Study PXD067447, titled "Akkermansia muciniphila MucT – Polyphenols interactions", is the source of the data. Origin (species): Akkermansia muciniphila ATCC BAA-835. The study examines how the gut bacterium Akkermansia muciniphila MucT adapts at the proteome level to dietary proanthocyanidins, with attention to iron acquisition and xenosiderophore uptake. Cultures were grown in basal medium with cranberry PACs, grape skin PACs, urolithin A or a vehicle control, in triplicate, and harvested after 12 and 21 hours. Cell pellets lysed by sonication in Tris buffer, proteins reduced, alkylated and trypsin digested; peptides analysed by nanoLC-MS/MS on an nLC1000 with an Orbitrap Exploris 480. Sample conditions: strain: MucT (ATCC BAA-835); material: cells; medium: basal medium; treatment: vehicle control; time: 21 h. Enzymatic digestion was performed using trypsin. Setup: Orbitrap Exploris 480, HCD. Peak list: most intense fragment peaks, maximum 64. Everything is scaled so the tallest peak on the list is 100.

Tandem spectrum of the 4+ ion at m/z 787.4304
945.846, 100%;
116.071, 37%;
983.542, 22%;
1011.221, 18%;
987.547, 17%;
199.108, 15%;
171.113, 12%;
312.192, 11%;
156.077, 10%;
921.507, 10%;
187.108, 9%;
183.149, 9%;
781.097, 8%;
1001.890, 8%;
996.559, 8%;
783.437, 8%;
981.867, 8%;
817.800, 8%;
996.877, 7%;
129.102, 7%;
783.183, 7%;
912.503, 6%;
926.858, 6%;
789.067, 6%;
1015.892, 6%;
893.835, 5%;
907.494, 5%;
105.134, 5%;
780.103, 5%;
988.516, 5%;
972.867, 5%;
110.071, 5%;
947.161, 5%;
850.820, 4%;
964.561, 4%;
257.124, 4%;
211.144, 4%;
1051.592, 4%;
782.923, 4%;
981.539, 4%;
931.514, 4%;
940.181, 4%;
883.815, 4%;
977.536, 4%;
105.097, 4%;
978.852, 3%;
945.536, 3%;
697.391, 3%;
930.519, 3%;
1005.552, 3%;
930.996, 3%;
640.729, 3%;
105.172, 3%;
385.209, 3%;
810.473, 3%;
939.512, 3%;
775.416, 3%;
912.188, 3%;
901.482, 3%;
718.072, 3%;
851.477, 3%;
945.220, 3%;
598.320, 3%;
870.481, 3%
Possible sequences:
  TPLPENTRDNALGFRLILSSERPAIPTAP: 90%
Modified residues: none; Molecular formula: C139H228N40O43; Protein's organism: Akkermansia muciniphila; Neutral mass: 3145.692 Da; Residues whose order the peaks leave open: P4-E5, N6-A24, P26-T27
Ions assigned: 116.071: y1 | 187.108: y2 | 385.209: y4 | 870.481: y24+++ | 945.846: y26+++ | 983.542: y27+++ | 1015.892: y28+++ | 199.108: b2 | 312.192: b3 | 883.815: b24+++ | 921.507: b25+++ | 987.547: b27+++ | 1011.221: b28+++ | 996.559: y19-NH3++ | 171.113: a2 | 782.923: p-H2O++++ | 783.183: p-NH3++++ | 183.149: PL-CO internal | 211.144: PL internal | 783.437: p-NH3++++ M+1